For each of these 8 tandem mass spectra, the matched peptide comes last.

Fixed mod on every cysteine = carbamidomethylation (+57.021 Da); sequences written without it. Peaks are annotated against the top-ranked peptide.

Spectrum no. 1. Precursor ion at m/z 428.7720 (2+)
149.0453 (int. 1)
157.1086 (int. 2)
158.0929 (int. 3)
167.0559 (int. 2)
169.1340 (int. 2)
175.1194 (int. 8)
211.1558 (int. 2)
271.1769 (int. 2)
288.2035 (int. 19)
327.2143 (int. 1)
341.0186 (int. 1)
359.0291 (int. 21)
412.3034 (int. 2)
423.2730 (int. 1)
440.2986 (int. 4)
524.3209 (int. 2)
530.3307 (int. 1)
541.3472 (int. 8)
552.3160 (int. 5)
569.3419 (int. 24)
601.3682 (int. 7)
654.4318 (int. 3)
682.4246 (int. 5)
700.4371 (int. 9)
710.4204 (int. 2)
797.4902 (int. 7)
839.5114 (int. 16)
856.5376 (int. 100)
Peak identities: 157.1086 (y1-H2O), 158.0929 (y1-NH3), 175.1194 (y1), 271.1769 (y2-NH3), 288.2035 (y2), 327.2143 (b3), 412.3034 (a4), 423.2730 (b4-NH3), 440.2986 (b4), 530.3307 (y4), 541.3472 (a5), 552.3160 (b5-NH3), 569.3419 (b5), 601.3682 (y5), 654.4318 (a6), 682.4246 (b6), 700.4371 (y6), 856.5376 (precursor)
Proposed peptide: RVALELR
Est. probability: 99%

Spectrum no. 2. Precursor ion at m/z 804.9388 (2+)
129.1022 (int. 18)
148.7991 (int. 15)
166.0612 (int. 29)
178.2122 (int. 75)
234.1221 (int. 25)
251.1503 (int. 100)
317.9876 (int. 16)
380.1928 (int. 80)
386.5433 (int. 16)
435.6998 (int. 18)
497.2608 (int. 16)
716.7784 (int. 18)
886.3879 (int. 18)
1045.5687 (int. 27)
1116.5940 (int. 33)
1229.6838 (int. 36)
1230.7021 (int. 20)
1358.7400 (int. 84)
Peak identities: 129.1022 (y1-H2O), 251.1503 (b2), 380.1928 (b3), 1045.5687 (y9), 1116.5940 (y10), 1229.6838 (y11), 1358.7400 (y12)
Proposed peptide: LHELATQQGQDLKK
Est. probability: 90%

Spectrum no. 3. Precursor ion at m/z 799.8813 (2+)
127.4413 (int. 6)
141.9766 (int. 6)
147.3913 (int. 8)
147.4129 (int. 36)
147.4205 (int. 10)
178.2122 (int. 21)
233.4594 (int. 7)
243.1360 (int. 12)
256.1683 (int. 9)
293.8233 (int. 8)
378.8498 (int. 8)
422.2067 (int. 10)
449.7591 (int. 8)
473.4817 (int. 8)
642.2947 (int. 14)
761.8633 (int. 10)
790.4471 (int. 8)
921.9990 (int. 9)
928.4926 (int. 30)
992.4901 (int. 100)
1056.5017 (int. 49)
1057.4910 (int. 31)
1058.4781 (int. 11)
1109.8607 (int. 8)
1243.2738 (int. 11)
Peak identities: 256.1683 (b3), 422.2067 (y4), 642.2947 (y6), 992.4901 (y10-CH4SO), 1056.5017 (y10)
Proposed peptide: AALEGTPGM[+15.9949]IGYGM[+15.9949]AK
Est. probability: 90%

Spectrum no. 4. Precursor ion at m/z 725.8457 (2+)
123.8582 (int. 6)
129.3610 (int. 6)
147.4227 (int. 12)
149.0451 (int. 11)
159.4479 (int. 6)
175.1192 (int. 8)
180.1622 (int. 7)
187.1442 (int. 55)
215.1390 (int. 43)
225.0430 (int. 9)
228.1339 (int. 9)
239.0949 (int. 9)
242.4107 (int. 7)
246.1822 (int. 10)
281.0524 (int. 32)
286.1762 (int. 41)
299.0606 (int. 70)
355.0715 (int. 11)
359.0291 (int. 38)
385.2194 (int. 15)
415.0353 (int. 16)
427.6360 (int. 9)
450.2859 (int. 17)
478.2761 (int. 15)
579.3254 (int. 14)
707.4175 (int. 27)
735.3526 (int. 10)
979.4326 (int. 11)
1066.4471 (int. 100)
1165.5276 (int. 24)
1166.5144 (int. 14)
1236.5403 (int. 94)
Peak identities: 175.1192 (y1), 187.1442 (a2), 215.1390 (b2), 286.1762 (b3), 735.3526 (y7), 979.4326 (y9), 1066.4471 (y10), 1165.5276 (y11), 1236.5403 (y12)
Proposed peptide: TIAVSDEMTAAGER
Est. probability: 90%

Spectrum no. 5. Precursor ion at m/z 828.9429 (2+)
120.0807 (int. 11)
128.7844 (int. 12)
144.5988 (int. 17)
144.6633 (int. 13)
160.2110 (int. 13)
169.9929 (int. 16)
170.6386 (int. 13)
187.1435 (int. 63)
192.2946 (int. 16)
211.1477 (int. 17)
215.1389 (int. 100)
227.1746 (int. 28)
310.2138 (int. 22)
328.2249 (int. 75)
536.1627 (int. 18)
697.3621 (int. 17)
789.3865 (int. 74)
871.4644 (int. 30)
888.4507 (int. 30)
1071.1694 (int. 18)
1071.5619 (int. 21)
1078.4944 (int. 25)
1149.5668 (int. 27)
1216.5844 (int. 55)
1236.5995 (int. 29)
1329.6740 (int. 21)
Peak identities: 187.1435 (a2), 215.1389 (b2), 227.1746 (int IL), 310.2138 (b3-H2O), 328.2249 (b3), 871.4644 (y8), 1216.5844 (y11), 1329.6740 (y12)
Proposed peptide: TILIEDTPSNNVNVK
Est. probability: 90%

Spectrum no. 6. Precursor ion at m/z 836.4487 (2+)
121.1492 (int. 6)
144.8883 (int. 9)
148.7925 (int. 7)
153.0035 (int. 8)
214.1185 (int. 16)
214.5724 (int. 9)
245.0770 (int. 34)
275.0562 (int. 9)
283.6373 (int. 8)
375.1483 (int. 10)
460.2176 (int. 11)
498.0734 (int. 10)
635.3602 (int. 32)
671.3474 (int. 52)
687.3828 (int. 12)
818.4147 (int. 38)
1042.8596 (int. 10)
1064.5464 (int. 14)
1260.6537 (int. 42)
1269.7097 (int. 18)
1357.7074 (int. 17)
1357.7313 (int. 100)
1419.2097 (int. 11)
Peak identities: 214.1185 (b2), 671.3474 (y6), 687.3828 (int PPVFVF), 818.4147 (y7), 1064.5464 (y9), 1260.6537 (y11), 1357.7313 (y12)
Proposed peptide: VNTPPVFVFPAQNNK
Est. probability: 90%

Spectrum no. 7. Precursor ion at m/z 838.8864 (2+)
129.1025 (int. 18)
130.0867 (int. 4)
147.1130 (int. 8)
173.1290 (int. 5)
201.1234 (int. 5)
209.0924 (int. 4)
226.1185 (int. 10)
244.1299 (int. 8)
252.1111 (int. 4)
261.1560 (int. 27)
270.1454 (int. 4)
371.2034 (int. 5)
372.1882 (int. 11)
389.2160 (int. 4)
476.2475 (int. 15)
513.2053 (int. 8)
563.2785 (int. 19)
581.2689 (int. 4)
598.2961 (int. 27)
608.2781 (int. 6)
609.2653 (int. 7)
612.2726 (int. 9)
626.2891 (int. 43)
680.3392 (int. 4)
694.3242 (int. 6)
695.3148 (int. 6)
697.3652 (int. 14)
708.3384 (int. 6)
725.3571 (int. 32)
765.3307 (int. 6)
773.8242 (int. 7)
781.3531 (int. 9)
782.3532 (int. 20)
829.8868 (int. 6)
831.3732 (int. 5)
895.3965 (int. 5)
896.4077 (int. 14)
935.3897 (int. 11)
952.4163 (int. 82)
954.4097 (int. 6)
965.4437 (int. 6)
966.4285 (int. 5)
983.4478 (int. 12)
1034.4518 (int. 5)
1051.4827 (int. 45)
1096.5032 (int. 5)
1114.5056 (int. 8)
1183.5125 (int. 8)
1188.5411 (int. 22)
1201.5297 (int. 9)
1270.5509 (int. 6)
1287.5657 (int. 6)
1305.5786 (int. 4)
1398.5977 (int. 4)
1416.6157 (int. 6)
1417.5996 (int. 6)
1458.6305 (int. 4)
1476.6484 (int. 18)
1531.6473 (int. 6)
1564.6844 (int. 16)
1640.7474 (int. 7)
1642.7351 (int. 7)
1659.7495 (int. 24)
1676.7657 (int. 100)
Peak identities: 129.1025 (y1-H2O), 130.0867 (y1-NH3), 147.1130 (y1), 173.1290 (a2), 201.1234 (b2), 244.1299 (y2-NH3), 252.1111 (int NH), 261.1560 (y2), 270.1454 (b3-H2O), 371.2034 (y3-H2O), 372.1882 (y3-NH3), 389.2160 (y3), 476.2475 (y4), 563.2785 (y5), 598.2961 (a6), 608.2781 (b6-H2O), 609.2653 (b6-NH3), 626.2891 (b6), 694.3242 (y6), 695.3148 (y13^2), 697.3652 (a7), 708.3384 (b7-NH3), 725.3571 (b7), 773.8242 (y15-NH3^2), 781.3531 (y7), 782.3532 (y15^2), 829.8868 (precursor-H2O^2), 895.3965 (y8), 935.3897 (y9-NH3), 952.4163 (y9), 965.4437 (b10-H2O), 966.4285 (b10-NH3), 983.4478 (b10), 1034.4518 (y10-NH3), 1051.4827 (y10), 1114.5056 (b11), 1183.5125 (b12-H2O), 1188.5411 (y11), 1201.5297 (b12), 1270.5509 (b13-H2O), 1398.5977 (b14-H2O), 1416.6157 (b14), 1458.6305 (y14-H2O), 1476.6484 (y14), 1676.7657 (precursor)
Proposed peptide: ISSSNHVGNSMSSQNK
Est. probability: 99%

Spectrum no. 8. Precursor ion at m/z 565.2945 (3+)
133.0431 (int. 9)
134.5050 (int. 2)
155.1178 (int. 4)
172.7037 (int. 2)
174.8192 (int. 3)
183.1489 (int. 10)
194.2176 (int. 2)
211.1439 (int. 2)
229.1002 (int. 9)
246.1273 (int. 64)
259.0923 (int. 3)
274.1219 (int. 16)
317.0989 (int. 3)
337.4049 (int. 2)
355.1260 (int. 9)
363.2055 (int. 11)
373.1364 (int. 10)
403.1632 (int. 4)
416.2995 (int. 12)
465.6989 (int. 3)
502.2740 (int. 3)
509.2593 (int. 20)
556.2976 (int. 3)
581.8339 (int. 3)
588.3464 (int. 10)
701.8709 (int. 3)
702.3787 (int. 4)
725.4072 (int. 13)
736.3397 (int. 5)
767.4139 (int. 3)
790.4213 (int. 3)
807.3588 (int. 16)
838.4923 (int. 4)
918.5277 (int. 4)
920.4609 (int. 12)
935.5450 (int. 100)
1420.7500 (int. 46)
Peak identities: 133.0431 (a1), 183.1489 (int IP-CO), 211.1439 (int IP), 246.1273 (a2), 259.0923 (int EE), 274.1219 (b2), 355.1260 (int EEN-H2O), 363.2055 (y6^2), 373.1364 (int EEN), 403.1632 (b3), 416.2995 (y3), 581.8339 (y10^2), 588.3464 (y5), 701.8709 (y12-H2O^2), 702.3787 (y12-NH3^2), 725.4072 (y6), 767.4139 (y13^2), 838.4923 (y7), 918.5277 (y8-NH3), 935.5450 (y8), 1420.7500 (y12)
Proposed peptide: CLEENIPIHGDLRK
Est. probability: 99%

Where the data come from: Organisms in this study: Spodoptera frugiperda and Trichoplusia ni. enzyme=trypsin. Multiply charged fragments may be listed at their singly charged m/z, since the data were charge-deconvoluted.